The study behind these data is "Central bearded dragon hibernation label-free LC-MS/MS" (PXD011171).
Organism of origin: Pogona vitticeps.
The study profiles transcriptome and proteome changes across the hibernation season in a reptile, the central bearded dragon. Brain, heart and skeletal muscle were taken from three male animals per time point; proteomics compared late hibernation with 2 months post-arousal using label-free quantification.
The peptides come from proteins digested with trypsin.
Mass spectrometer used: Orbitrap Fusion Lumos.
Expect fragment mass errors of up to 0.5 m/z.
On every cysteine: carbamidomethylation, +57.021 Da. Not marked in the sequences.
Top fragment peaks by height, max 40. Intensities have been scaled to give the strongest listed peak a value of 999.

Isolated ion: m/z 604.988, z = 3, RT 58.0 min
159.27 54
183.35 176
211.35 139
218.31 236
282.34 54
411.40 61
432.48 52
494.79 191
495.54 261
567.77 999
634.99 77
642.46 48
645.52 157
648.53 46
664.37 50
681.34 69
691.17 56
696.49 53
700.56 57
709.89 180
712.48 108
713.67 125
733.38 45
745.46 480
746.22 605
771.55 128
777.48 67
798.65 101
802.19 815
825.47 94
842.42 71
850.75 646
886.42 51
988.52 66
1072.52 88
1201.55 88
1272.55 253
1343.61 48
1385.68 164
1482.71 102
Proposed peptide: IPLAEWDARISEVDAK
Chance of being right: 99%
Alternative assignments: none found
Chemical formula: C81H129N21O26
Calculated mass: 1811.9418 Da
Intensity explained: 62%
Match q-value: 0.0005
From protein: Cytochrome b-c1 complex subunit 1, mitochondrial (UQCRC1, A0A6J0TZD8)
Residues: 425-440
Order taken from the database: W6-D7, A8-I10, S11-E12, V13-D14, A15-K16
Peak identities: 159.27 [immonium W], 183.35 [a2], 211.35 [b2], 218.31 [y2], 432.48 [y4], 494.79 [y9 2+], 567.77 [y15 3+], 645.52 [y11 2+], 648.53 [y6], 709.89 [y12 2+], 745.46 [y13 2+], 798.65 [b14 2+], 802.19 [y14 2+], 825.47 [b7], 850.75 [y15 2+], 988.52 [y9]